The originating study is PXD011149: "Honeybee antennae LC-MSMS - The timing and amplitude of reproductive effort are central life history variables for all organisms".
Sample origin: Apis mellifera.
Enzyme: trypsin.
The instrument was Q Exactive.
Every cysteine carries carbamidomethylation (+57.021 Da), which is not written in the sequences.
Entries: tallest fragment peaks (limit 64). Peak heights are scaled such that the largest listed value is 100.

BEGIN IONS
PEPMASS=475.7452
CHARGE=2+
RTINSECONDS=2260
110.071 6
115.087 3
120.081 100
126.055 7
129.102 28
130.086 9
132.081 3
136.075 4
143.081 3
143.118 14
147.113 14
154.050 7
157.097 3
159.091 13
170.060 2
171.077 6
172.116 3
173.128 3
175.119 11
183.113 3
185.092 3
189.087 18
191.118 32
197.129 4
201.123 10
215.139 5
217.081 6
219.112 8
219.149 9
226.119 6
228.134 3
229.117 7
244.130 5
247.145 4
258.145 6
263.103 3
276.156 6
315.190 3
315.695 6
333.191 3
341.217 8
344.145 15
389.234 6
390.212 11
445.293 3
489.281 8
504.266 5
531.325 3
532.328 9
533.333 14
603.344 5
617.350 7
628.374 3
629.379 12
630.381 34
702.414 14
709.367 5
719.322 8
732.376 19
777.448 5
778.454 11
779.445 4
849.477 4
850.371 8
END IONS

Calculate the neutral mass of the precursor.
The calculation (m/z − 1.00728) × 2 returns 949.476 Da.

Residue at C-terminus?
It is lysine (K).

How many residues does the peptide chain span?
8 residues.

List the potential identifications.
AFDLDIEK
Probability: 99%

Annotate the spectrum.
| m/z | ion |
|---|---|
| 120.08 | immonium F |
| 129.10 | y1-H2O |
| 130.09 | y1-NH3 |
| 147.11 | y1 |
| 191.12 | a2 |
| 219.11 | b2 |
| 258.15 | y2-H2O |
| 276.16 | y2 |
| 344.15 | internal-DLD |
| 504.27 | y4 |
| 617.35 | y5 |
| 732.38 | y6 |